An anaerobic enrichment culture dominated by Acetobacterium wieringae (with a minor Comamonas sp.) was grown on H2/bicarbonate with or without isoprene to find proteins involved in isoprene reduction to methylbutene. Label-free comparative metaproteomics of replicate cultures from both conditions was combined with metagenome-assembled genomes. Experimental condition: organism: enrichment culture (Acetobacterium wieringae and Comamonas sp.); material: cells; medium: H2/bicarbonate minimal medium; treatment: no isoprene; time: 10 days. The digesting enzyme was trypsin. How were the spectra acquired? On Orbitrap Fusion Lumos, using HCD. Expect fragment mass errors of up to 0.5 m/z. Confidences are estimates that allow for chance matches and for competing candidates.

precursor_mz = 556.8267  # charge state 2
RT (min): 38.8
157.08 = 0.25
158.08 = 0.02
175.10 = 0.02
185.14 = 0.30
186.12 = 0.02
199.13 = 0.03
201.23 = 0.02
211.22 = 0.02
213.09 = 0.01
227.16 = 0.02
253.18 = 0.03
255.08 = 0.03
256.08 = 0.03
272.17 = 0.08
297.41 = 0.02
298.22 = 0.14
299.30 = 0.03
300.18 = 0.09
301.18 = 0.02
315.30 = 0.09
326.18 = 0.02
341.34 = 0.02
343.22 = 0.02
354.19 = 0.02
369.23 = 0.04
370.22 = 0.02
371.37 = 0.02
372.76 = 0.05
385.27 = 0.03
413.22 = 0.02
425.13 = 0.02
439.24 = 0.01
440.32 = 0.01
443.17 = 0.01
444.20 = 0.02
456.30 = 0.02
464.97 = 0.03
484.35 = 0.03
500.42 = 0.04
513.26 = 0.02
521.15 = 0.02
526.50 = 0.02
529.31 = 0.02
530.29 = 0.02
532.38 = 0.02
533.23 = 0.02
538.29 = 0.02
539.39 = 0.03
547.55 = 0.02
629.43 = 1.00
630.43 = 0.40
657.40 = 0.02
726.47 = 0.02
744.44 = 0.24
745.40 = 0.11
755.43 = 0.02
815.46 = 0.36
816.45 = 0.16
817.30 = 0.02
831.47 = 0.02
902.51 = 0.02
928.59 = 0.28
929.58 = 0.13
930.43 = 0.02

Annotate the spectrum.
272.17 (y(2)+ +PR), 385.27 (y(3)+ +L), 532.38 (y(4)+ +F), 629.43 (y(5)+ +P), 315.30 (y(5)++), 744.44 (y(6)+ +D), 372.76 (y(6)++), 815.46 (y(7)+ +A), 928.59 (y(8)+ +L), 464.97 (y(8)++), 185.14 (b(2)+ +AL), 298.22 (b(3)+ +L), 369.23 (b(4)+ +A), 484.35 (b(5)+ +D), 255.08 (y(2)-NH3+), 341.34 (a(4)+), 157.08 (y(1)-H2O+ or a(2)+), 630.43 (y(5)+ iso1), 745.40 (y(6)+ iso1), 816.45 (y(7)+ iso1), 929.58 (y(8)+ iso1)

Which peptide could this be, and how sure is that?
ALLADPFLPR (0.99)

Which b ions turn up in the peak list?
b2, b3, b4 and b5.

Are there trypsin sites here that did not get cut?
No site was missed.

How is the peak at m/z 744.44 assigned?
That's y(6)+ at m/z 744.44, in other words the last 6 residues (DPFLPR), charge 1+.